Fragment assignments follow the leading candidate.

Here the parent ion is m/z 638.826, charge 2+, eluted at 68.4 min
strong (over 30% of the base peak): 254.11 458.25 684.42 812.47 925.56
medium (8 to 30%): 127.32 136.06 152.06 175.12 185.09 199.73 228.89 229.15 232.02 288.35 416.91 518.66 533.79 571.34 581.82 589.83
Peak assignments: 175.12: y1, 185.09: b2, 254.11: b3-H3PO4, 458.25: y3, 571.34: y4, 589.83: p-H3PO4 2+, 684.42: y5, 812.47: y6, 925.56: y7
First choice: SPS(+79.97)LQLLPWR (prob. 0.70); or S(+79.97)PSLQLLPWR (prob. 0.30)
Localization is not certain.
Observed mass: 1275.637 Da

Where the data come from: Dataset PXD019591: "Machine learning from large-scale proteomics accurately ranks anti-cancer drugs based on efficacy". Origin (species): Homo sapiens. Experimental condition: material: cancer cell line. The digest was prepared with trypsin. What were the spectra measured on? Q Exactive Plus.